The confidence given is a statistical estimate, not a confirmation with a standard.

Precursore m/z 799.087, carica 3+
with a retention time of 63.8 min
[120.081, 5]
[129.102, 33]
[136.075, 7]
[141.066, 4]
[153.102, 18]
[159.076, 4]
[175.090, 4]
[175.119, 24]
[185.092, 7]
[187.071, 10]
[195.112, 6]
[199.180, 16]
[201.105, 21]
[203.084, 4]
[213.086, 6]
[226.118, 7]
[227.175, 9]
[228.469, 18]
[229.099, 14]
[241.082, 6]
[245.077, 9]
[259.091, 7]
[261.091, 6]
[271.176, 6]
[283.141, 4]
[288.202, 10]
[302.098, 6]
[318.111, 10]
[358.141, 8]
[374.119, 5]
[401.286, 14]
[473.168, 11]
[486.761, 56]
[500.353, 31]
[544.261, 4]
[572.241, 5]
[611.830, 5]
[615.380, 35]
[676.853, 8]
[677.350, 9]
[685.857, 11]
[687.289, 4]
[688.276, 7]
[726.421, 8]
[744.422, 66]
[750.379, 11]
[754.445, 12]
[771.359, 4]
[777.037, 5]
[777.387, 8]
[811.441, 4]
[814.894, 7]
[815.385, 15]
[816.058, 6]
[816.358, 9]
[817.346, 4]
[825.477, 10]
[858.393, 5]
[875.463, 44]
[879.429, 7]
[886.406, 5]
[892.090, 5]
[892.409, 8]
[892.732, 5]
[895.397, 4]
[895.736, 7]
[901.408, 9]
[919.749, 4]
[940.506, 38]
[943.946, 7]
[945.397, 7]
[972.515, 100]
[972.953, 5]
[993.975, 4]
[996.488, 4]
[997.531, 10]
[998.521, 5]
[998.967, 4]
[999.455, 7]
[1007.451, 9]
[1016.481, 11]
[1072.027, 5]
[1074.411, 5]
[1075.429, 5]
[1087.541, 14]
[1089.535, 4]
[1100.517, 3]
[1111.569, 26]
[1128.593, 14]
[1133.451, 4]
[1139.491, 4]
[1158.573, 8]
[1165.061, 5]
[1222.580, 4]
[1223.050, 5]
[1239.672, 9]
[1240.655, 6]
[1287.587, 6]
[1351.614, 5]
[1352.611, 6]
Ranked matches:
#1 ASSAPSQ(deam)GKERRPDSPTRPTLR (0.55)
Marked peaks: [(175.119, "y1"), (288.202, "y2"), (726.421, "y12(2+)"), (159.076, "b2"), (687.289, "b8"), (815.385, "b9"), (1100.517, "b11"), (677.350, "b13(2+)"), (271.176, "y2-NH3"), (141.066, "b2-H2O")]

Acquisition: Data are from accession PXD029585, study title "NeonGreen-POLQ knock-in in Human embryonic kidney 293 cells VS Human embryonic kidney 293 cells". The sample is from Homo sapiens. Sample conditions: strain: HEK-293T; material: nuclear extract; extract: mNeonGreen-Trap immunoprecipitation. Proteins were proteolysed with trypsin. Spectra from Orbitrap Exploris 480, fragmentation method HCD.